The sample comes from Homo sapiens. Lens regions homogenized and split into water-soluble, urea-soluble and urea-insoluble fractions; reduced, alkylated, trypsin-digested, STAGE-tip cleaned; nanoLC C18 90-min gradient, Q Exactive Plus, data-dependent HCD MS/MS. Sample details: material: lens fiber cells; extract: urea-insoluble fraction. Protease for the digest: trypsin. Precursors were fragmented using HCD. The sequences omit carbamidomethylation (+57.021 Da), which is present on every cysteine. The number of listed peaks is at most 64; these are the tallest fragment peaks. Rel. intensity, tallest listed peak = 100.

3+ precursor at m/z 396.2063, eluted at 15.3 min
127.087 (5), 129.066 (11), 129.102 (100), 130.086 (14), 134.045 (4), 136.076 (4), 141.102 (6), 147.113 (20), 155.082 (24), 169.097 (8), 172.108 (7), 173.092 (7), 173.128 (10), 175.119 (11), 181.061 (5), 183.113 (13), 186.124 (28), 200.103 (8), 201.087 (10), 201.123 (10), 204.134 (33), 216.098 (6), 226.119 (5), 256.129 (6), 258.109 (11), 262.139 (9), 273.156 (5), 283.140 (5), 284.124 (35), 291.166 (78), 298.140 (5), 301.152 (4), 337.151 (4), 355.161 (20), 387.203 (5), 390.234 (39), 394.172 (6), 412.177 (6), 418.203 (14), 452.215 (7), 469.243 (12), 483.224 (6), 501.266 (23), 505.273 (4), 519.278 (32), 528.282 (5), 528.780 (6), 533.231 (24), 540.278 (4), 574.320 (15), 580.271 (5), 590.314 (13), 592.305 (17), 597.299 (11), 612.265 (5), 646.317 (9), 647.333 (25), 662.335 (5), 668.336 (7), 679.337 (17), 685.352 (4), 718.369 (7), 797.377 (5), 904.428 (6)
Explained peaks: 147.113 is y1, 204.134 is y2, 291.166 is y3, 390.234 is y4, 519.278 is y5, 590.314 is y6, 647.333 is y7, 718.369 is y8, 904.428 is y10, 186.124 is b2, 469.243 is b5, 540.278 is b6, 597.299 is b7, 668.336 is b8, 797.377 is b9, 129.102 is y1-H2O, 130.086 is y1-NH3, 273.156 is y3-H2O, 501.266 is y5-H2O, 169.097 is b2-NH3, 452.215 is b5-NH3, 226.119 is b5-H2O²⁺, 580.271 is b7-NH3, 127.087 is internal PG-CO, 129.066 is internal AG, 155.082 is internal PG, 173.092 is internal EA-CO, 200.103 is internal AGA, 201.087 is internal EA, 258.109 is internal GEA, 284.124 is internal PGE, 355.161 is internal PGEA
Candidates:
* GKPGEAGAEVSGK | high, 99%
Mods: none
Molecular formula: C49H83N15O19
Calculated monoisotopic mass: 1185.5990 Da
Mass error: -1.6 ppm
Protein: Periaxin (PRX, Q9BXM0)
Position in protein: 818-830
Observed mass: 1185.597 Da
Order not fixed by the main ion series: G1-K2, G4-E5